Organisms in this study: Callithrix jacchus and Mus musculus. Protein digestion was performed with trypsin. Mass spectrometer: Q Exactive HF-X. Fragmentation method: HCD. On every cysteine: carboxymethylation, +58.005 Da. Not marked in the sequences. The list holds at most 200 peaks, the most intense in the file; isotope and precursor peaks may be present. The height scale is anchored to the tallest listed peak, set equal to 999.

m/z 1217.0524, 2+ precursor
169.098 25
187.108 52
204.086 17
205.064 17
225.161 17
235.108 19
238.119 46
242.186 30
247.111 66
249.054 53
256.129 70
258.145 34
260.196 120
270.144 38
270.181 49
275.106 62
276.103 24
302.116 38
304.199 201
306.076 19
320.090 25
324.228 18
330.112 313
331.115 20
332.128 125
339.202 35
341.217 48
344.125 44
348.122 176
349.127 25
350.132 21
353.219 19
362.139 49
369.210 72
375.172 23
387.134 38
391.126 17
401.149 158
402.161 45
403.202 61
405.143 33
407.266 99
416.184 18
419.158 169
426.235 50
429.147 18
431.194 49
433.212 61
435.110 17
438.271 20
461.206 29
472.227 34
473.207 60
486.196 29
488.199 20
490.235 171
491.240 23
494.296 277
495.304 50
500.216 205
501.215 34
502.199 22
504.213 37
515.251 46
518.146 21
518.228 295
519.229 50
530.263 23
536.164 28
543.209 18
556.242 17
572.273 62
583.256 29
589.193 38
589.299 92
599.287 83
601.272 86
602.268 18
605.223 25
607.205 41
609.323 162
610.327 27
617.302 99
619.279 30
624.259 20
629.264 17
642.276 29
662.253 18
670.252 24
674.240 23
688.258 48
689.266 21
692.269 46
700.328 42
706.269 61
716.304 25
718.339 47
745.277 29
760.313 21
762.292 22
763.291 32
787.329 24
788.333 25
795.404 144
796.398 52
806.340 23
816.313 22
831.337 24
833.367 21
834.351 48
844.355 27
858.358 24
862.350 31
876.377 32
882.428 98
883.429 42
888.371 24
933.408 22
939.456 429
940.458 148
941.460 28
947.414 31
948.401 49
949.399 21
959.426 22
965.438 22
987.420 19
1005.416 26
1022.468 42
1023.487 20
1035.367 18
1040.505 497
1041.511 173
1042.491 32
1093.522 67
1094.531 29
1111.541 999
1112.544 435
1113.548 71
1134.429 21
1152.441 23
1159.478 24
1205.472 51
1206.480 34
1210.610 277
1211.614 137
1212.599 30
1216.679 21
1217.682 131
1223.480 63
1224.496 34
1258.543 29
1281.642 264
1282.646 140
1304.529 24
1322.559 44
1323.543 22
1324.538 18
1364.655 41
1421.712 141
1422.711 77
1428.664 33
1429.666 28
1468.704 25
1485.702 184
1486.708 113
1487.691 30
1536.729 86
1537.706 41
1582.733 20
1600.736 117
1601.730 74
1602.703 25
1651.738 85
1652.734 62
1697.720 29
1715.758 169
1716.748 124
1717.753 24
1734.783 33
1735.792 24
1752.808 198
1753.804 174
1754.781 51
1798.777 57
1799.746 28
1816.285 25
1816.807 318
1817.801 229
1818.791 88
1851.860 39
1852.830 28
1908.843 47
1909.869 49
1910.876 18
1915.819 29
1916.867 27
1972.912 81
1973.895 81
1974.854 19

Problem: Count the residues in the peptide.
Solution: The peptide has 23 residues.

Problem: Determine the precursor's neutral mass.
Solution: 2432.090 Da, found by subtracting 1.00728 from the m/z and multiplying the difference by 2.

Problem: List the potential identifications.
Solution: VSCLGVTDDGM[Oxidation]AVATGSWDSFLK
Reliability: 99%

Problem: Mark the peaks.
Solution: b2-H2O (169.098) | b2 (187.108) | int GM[Oxidation] (205.064) | int SF (235.108) | y2-H2O (242.186) | int CL-CO (247.111) | int SC (249.054) | int GVT (258.145) | y2 (260.196) | int LGV (270.181) | int CL (275.106) | int GM[Oxidation]A (276.103) | int WD (302.116) | int DGM[Oxidation] (320.090) | b3-H2O (330.112) | b3-H2O M+1 (331.115) | int CLG (332.128) | int SCL-H2O (344.125) | b3 (348.122) | b3 M+1 (349.127) | int DSF (350.132) | int SCL (362.139) | int GM[Oxidation]AV (375.172) | int DGM[Oxidation]A (391.126) | y3 (407.266) | int SCLG (419.158) | int CLGV (431.194) | a4 (433.212) | b4 (461.206) | a5 (490.235) | a5 M+1 (491.240) | y4 (494.296) | y4 M+1 (495.304) | b5-H2O (500.216) | b5-H2O M+1 (501.215) | b5 (518.228) | b5 M+1 (519.229) | a6 (589.299) | b6-H2O (599.287) | y5 (609.323) | y5 M+1 (610.327) | b6 (617.302) | b7-H2O (700.328) | b7 (718.339) | y6 (795.404) | b8 (833.367) | y7 (882.428) | y7 M+1 (883.429) | y8 (939.456) | y8 M+1 (940.458) | y8 M+2 (941.460) | b9 (948.401) | b9 M+1 (949.399) | b10 (1005.416) | y9-NH3 (1023.487) | y9 (1040.505) | y9 M+1 (1041.511) | y10-H2O (1093.522) | y10-H2O M+1 (1094.531) | y10 (1111.541) | y10 M+1 (1112.544) | y10 M+2 (1113.548) | b12-H2O (1205.472) | b12-H2O M+1 (1206.480) | y11 (1210.610) | y11 M+1 (1211.614) | b12 (1223.480) | y12 (1281.642) | y12 M+1 (1282.646) | b13 (1322.559) | y14-CH4SO (1421.712) | y14-CH4SO M+1 (1422.711) | y14 (1485.702) | y14 M+1 (1486.708) | y15-CH4SO (1536.729) | y15-H2O (1582.733) | y15 (1600.736) | y15 M+1 (1601.730) | y16 (1715.758) | y16 M+1 (1716.748) | y16 M+2 (1717.753) | y17-CH4SO (1752.808) | y17-CH4SO M+1 (1753.804) | y17-H2O (1798.777) | y17 (1816.807) | y17 M+1 (1817.801) | y17 M+2 (1818.791) | y19 (1972.912)

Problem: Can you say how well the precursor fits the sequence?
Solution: That is an error of +1.1 ppm, since the calculated m/z is 1217.0511.

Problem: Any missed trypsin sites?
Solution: Zero missed sites.